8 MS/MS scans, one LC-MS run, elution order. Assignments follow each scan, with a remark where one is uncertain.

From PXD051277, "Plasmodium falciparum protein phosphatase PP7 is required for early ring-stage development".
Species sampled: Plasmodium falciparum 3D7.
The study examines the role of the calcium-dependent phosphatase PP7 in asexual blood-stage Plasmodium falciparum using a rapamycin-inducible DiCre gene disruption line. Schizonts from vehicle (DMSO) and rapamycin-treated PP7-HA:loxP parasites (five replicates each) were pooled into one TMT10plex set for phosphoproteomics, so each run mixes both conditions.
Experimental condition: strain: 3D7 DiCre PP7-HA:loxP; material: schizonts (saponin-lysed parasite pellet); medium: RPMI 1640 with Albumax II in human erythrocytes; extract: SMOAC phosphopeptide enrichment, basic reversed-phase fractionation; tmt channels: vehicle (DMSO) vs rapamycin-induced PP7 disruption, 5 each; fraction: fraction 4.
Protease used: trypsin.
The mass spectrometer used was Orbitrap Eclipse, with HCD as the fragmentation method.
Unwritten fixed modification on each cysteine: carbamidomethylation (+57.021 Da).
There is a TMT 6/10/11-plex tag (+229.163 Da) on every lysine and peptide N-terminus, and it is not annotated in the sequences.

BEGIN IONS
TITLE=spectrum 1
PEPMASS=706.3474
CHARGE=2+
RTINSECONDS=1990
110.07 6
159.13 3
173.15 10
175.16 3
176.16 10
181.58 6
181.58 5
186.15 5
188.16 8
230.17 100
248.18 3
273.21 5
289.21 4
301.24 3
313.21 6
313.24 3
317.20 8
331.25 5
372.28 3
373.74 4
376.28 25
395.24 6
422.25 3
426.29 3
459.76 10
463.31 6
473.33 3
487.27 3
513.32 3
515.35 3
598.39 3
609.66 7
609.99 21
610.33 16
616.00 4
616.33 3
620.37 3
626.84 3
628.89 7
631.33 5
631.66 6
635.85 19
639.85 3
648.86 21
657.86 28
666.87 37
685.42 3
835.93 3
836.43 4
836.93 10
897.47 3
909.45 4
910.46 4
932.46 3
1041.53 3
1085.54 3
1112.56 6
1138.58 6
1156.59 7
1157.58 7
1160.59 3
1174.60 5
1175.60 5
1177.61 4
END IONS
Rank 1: STS[+79.9663]NSYSK, 30%; else ST[+79.9663]SNSYSK, 25%; else STSNS[+79.9663]YSK, 20%; else STSNSY[+79.9663]SK, 10%
Precursor neutral mass: 1410.680 Da
Labelled peaks (top candidate): 376.28 [y1] | 463.31 [y2] | 317.20 [b1] | 487.27 [b3-H3PO4] | 289.21 [a1] | 230.17 [cleaved tag]

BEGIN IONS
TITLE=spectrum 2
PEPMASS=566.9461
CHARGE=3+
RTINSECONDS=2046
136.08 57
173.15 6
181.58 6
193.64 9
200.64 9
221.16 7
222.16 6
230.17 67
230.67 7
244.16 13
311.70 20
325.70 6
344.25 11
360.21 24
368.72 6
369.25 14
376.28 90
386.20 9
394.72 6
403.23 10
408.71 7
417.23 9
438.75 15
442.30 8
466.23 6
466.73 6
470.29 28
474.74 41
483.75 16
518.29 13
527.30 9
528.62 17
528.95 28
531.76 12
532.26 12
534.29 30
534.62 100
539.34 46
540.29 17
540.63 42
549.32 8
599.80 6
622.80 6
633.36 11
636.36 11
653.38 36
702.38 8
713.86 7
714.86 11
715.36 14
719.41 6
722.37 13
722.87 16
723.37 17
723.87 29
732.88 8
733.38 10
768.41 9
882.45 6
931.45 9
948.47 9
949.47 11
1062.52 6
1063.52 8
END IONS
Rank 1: RTYS[+79.9663]NDNYK, 99%
Precursor neutral mass: 1697.816 Da
Labelled peaks: 376.28 [y1] | 539.34 [y2] | 653.38 [y3] | 768.41 [y4] | 882.45 [y5] | 193.64 [b1^2] | 244.16 [b2^2] | 325.70 [b3^2] | 636.36 [y3-NH3] | 470.29 [b2-NH3] | 633.36 [b3-NH3] | 719.41 [b4-H3PO4] | 360.21 [b4-H3PO4^2] | 417.23 [b5-H3PO4^2] | 948.47 [b6-H3PO4] | 474.74 [b6-H3PO4^2] | 1062.52 [b7-H3PO4] | 531.76 [b7-H3PO4^2] | 534.29 [p-H3PO4^3] | 136.08 [imm(Y)] | 230.17 [cleaved tag] | 532.26 [b7-H3PO4^2 M+1] | 949.47 [b6-H3PO4 M+1] | 1063.52 [b7-H3PO4 M+1]

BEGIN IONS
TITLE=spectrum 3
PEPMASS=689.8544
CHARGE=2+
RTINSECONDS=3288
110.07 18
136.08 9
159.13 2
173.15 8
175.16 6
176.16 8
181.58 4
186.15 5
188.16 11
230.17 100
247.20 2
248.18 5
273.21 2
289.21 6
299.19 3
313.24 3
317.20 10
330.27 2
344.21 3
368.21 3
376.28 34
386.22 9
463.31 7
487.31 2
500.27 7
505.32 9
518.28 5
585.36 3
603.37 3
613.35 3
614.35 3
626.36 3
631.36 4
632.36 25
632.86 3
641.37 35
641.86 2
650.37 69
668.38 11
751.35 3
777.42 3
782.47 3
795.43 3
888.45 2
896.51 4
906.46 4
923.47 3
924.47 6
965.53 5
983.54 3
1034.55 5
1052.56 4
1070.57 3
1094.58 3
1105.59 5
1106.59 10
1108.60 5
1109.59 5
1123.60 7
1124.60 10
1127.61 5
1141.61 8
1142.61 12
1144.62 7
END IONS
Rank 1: SSNIY[+79.9663]EK, 70%; else SS[+79.9663]NIYEK, 25%
Precursor neutral mass: 1377.694 Da
Labelled peaks (top candidate): 376.28 [y1] | 505.32 [y2] | 317.20 [b1] | 518.28 [b3] | 631.36 [b4] | 487.31 [y2-H2O] | 386.22 [b2-H2O] | 500.27 [b3-H2O] | 613.35 [b4-H2O] | 289.21 [a1] | 603.37 [a4] | 136.08 [imm(Y)] | 230.17 [cleaved tag]

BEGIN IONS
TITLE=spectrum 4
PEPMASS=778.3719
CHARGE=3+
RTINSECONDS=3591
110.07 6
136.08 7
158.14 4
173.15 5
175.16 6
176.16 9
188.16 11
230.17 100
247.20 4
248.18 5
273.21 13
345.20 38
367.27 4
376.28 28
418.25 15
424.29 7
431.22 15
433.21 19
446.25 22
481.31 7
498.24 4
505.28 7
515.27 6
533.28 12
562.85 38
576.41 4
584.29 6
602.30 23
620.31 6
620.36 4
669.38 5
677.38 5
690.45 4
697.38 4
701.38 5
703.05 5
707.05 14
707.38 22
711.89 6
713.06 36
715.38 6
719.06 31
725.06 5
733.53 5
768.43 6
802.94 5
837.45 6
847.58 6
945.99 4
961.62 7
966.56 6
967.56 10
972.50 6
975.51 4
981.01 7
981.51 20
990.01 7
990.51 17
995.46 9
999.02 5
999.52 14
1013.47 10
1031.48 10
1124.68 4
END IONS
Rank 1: DTSS[+79.9663]IS[+79.9663]NDYNNKK, 95%
Precursor neutral mass: 2332.094 Da
Labelled peaks: 376.28 [y1] | 733.53 [y2] | 367.27 [y2^2] | 847.58 [y3] | 424.29 [y3^2] | 961.62 [y4] | 481.31 [y4^2] | 1124.68 [y5] | 562.85 [y5^2] | 620.36 [y6^2] | 677.38 [y7^2] | 345.20 [b1] | 446.25 [b2] | 533.28 [b3] | 711.89 [y8-H3PO4^2] | 768.43 [y9-H3PO4^2] | 515.27 [b3-H2O] | 602.30 [b4-H3PO4] | 715.38 [b5-H3PO4] | 418.25 [a2] | 505.28 [a3] | 136.08 [imm(Y)] | 230.17 [cleaved tag]

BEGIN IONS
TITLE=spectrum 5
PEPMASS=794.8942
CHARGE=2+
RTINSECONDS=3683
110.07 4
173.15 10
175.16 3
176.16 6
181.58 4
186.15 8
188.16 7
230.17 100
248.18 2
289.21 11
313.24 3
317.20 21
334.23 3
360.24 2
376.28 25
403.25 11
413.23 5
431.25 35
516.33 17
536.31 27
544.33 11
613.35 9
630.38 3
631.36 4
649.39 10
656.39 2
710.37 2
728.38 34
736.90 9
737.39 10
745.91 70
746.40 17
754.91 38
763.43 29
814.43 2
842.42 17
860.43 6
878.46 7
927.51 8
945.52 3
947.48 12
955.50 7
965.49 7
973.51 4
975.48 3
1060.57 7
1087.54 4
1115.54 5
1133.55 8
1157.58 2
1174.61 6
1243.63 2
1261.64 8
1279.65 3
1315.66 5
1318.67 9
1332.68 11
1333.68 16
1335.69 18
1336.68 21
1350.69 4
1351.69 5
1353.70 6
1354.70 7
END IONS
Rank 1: SNIS[+79.9663]DNLCK, 99%
Precursor neutral mass: 1587.774 Da
Labelled peaks: 376.28 [y1] | 536.31 [y2] | 649.39 [y3] | 763.43 [y4] | 878.46 [y5] | 317.20 [b1] | 431.25 [b2] | 544.33 [b3] | 947.48 [y6-H3PO4] | 1060.57 [y7-H3PO4] | 1174.61 [y8-H3PO4] | 413.23 [b2-H2O] | 613.35 [b4-H3PO4] | 728.38 [b5-H3PO4] | 842.42 [b6-H3PO4] | 955.50 [b7-H3PO4] | 1115.54 [b8-H3PO4] | 289.21 [a1] | 403.25 [a2] | 516.33 [a3] | 745.91 [p-H3PO4^2] | 230.17 [cleaved tag]

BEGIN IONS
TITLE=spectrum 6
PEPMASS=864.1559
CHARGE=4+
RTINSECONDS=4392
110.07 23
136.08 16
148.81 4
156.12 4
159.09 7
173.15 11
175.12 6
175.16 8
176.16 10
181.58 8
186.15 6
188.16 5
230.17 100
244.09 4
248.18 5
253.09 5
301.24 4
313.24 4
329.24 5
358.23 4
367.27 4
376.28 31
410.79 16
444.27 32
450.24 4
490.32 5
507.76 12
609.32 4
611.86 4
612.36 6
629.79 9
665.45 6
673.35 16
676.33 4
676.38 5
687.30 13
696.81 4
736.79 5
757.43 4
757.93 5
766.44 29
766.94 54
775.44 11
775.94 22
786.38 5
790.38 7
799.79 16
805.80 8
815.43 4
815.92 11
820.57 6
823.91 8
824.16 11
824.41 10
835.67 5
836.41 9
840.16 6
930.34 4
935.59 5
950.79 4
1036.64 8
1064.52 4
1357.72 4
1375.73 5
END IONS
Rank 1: VDTRES[+79.9663]DEDDLM[+15.9949]ENEQWTDSKK, 70%; else VDT[+79.9663]RESDEDDLM[+15.9949]ENEQWTDSKK, 30%
Precursor neutral mass: 3452.594 Da
Labelled peaks (top candidate): 376.28 [y1] | 367.27 [y2^2] | 820.57 [y3] | 410.79 [y3^2] | 935.59 [y4] | 1036.64 [y5] | 611.86 [y6^2] | 329.24 [b1] | 444.27 [b2] | 450.24 [b6-H3PO4^2] | 507.76 [b7-H3PO4^2] | 629.79 [b9-H3PO4^2] | 687.30 [b10-H3PO4^2] | 301.24 [a1] | 159.09 [imm(W)] | 230.17 [cleaved tag] | 612.36 [y6^2 M+1]

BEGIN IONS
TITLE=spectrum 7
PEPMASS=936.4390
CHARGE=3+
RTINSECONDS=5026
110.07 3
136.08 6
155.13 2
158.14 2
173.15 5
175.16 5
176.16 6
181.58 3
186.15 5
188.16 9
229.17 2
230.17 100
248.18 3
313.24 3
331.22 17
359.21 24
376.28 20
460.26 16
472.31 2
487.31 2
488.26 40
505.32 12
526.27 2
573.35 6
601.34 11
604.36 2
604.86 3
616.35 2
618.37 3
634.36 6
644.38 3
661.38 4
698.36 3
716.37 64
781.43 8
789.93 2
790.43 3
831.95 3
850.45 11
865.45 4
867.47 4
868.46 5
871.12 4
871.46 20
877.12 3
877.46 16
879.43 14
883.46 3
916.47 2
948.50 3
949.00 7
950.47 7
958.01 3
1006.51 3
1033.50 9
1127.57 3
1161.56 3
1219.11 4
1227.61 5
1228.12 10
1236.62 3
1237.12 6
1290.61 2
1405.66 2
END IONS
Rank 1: EEIDYAT[+79.9663]QENKS[+79.9663]FEEK, 99%
Precursor neutral mass: 2806.295 Da
Labelled peaks: 376.28 [y1] | 505.32 [y2] | 634.36 [y3] | 781.43 [y4] | 359.21 [b1] | 488.26 [b2] | 601.34 [b3] | 716.37 [b4] | 879.43 [b5] | 950.47 [b6] | 487.31 [y2-H2O] | 616.35 [y3-H2O] | 850.45 [y5-H3PO4] | 604.36 [y6-H3PO4^2] | 661.38 [y7-H3PO4^2] | 789.93 [y9-H3PO4^2] | 698.36 [b4-H2O] | 1033.50 [b7-H3PO4] | 1161.56 [b8-H3PO4] | 1290.61 [b9-H3PO4] | 331.22 [a1] | 460.26 [a2] | 573.35 [a3] | 472.31 [internal-NK] | 136.08 [imm(Y)] | 230.17 [cleaved tag] | 604.86 [y6-H3PO4^2 M+1] | 790.43 [y9-H3PO4^2 M+1]

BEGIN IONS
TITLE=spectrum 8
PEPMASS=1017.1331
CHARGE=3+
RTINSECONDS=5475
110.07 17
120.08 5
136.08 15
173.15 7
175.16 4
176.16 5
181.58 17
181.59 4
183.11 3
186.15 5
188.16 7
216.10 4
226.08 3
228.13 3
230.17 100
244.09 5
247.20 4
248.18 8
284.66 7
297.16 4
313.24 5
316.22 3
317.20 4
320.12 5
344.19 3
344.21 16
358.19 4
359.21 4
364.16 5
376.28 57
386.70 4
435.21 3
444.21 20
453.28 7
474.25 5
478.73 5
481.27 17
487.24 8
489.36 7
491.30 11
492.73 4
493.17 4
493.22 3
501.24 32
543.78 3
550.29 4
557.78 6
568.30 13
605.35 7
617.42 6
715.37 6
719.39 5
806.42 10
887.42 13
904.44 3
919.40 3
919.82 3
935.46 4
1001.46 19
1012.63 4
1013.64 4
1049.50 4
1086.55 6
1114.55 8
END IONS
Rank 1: NHSFGDNIISY[+79.9663]SLNENESNNDK, 45%; else NHSFGDNIIS[+79.9663]YSLNENESNNDK, 30%; else NHSFGDNIISYS[+79.9663]LNENESNNDK, 25%
Precursor neutral mass: 3048.377 Da
Labelled peaks (top candidate): 376.28 [y1] | 491.30 [y2] | 605.35 [y3] | 719.39 [y4] | 806.42 [y5] | 935.46 [y6] | 1049.50 [y7] | 344.21 [b1] | 481.27 [b2] | 568.30 [b3] | 284.66 [b3^2] | 715.37 [b4] | 358.19 [b4^2] | 386.70 [b5^2] | 887.42 [b6] | 444.21 [b6^2] | 1001.46 [b7] | 501.24 [b7^2] | 1114.55 [b8] | 557.78 [b8^2] | 550.29 [b3-H2O] | 435.21 [b6-H2O^2] | 492.73 [b7-NH3^2] | 316.22 [a1] | 453.28 [a2] | 1086.55 [a8] | 216.10 [internal-NE-CO] | 226.08 [internal-NE-H2O] | 228.13 [internal-NI] | 244.09 [internal-NE] | 320.12 [internal-FGD] | 110.07 [imm(H)] | 120.08 [imm(F)] | 136.08 [imm(Y)] | 230.17 [cleaved tag]